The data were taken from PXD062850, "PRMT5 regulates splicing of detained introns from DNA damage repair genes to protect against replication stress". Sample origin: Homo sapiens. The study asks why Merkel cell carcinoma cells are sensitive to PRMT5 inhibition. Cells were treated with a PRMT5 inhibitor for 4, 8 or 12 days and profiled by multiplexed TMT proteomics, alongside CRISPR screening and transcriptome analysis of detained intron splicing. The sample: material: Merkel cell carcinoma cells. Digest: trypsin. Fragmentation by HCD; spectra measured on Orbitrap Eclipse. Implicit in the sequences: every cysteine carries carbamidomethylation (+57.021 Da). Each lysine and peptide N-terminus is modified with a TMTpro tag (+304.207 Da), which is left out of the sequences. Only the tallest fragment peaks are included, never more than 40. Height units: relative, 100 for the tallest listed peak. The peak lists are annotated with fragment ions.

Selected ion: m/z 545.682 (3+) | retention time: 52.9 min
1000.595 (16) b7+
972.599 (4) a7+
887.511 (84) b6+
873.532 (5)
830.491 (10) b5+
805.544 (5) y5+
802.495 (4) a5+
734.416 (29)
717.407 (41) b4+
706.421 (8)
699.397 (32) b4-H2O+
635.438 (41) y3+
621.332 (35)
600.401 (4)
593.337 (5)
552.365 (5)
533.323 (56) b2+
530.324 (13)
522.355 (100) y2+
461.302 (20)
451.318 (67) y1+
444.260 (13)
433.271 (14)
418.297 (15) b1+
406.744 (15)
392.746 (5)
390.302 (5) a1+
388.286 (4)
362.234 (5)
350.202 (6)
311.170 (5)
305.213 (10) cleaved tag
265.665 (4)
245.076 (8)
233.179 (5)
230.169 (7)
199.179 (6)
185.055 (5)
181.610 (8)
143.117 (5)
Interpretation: IDPSLGIIAK (0.99)
PTMs: only the fixed ones | Chemical formula: C63[13C]14H133N13[15N]4O20 | Bond coverage: 8 of 9 | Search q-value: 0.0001 | Protein match: Carnitine O-palmitoyltransferase 1, liver isoform (CPT1A, P50416) | Observed mass: 1634.024 Da | Residues the ladder does not order: P3-S4